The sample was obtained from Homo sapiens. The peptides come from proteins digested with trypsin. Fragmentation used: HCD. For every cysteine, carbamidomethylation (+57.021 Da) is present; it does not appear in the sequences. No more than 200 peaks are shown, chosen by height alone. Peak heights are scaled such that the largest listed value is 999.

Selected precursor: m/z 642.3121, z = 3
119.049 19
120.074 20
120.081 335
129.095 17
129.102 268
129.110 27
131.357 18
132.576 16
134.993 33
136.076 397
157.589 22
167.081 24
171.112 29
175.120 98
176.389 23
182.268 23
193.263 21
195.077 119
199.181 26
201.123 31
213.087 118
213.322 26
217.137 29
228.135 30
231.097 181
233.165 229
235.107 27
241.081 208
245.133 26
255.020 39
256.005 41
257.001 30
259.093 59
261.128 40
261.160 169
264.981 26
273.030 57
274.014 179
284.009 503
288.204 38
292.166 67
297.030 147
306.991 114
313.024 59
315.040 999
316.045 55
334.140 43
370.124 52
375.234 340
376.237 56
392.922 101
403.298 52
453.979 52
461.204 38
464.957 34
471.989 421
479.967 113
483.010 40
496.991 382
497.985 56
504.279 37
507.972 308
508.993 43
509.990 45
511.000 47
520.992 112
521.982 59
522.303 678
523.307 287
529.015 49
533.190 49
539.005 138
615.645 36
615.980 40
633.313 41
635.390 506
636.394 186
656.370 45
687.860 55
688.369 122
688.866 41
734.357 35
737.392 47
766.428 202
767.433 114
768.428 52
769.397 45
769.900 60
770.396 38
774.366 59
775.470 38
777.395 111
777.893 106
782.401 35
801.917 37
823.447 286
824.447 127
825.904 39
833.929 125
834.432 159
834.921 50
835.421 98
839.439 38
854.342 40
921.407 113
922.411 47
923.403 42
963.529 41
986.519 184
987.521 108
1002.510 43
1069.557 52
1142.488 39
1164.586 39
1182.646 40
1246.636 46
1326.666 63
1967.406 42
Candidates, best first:
1. EEEYKLM[+15.9949]YGMLFSIR	very strong, 99%
Modifications: oxidation on M7; Explained intensity: 43%; From protein: Trafficking protein particle complex subunit 1 (TRAPPC1, Q9Y5R8); Neutral mass: 1923.914 Da; Order taken from the database: L6-M7
Peak labels: Imm-F = 120.081 | Imm-Y = 136.076 | y1+ = 175.120 | a2+ = 231.097 | b2-H2O+ = 241.081 | b2+ = 259.093 | y2+ = 288.204 | b3-H2O+ = 370.124 | y3+ = 375.234 | y3+ isotope = 376.237 | b7-H2O++ = 461.204 | y4+ = 522.303 | y4+ isotope = 523.307 | b4-H2O+ = 533.190 | y5+ = 635.390 | y5+ isotope = 636.394 | y11++ = 687.860 | y6+ = 766.428 | y6+ isotope = 767.433 | y12++ = 769.397 | y12++ isotope = 769.900 | y12++ 2nd isotope = 770.396 | b6-H2O+ = 774.366 | y13-CH4SO++ = 801.917 | y7+ = 823.447 | y7+ isotope = 824.447 | y13++ = 833.929 | y13++ isotope = 834.432 | b7-H2O+ = 921.407 | b7-H2O+ isotope = 922.411 | y8+ = 986.519 | y8+ isotope = 987.521 | y9-CH4SO+ = 1069.557 | b9-NH3+ = 1142.488 | y10+ = 1246.636